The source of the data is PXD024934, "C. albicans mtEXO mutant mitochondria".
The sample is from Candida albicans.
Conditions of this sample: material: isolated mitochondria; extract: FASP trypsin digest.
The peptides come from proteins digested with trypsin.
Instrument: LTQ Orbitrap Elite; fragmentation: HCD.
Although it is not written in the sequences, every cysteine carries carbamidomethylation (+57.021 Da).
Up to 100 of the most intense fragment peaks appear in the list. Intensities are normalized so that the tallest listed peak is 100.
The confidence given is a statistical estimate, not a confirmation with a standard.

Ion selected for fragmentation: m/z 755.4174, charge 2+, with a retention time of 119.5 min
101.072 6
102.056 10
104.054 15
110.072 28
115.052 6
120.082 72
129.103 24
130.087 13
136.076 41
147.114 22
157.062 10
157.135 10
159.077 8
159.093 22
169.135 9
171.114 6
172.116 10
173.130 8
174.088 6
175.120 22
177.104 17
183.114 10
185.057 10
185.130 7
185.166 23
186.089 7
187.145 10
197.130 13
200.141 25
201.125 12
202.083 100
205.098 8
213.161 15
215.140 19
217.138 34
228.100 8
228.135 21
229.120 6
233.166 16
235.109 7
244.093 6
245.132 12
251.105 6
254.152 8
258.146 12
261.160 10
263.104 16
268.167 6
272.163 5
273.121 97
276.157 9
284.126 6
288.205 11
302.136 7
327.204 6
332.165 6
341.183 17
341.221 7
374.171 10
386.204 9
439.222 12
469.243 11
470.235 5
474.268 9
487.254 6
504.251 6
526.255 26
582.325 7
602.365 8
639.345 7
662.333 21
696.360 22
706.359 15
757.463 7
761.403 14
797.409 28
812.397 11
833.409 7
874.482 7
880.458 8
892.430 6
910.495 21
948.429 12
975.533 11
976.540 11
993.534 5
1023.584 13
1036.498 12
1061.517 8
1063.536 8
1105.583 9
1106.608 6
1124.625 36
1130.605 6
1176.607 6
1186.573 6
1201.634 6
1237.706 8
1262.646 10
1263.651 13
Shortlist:
  SNAITLLTGISYEK - 99%
Elemental formula: C67H112N16O23
Precursor mass error: +7.7 ppm
Explained intensity: 40%
Precursor neutral mass: 1508.820 Da
Peak labels:
| m/z | ion |
|---|---|
| 102.056 | Imm-E |
| 129.103 | y1-H2O+ |
| 130.087 | y1-NH3+ |
| 136.076 | Imm-Y |
| 147.114 | y1+ |
| 174.088 | a2+ |
| 185.057 | b2-NH3+ |
| 202.083 | b2+ |
| 254.152 | LTG-H2O internal |
| 258.146 | y2-H2O+ |
| 272.163 | LTG internal |
| 273.121 | b3+ |
| 276.157 | y2+ |
| 386.204 | b4+ |
| 439.222 | y3+ |
| 469.243 | b5-H2O+ |
| 487.254 | b5+ |
| 526.255 | y4+ |
| 582.325 | b6-H2O+ |
| 639.345 | y5+ |
| 696.360 | y6+ |
| 797.409 | y7+ |
| 910.495 | y8+ |
| 1023.584 | y9+ |
| 1106.608 | y10-H2O+ |
| 1124.625 | y10+ |
| 1237.706 | y11+ |
Looks chimeric with: MLSAETLVGMGELR (2+), giving y1+ 175.120, b2+ 245.132, y2+ 288.205, b3+ 332.165, y4+ 474.268, y6+ 662.333, y7+ 761.403, y8+ 874.482, y9+ 975.533, y12+ 1262.646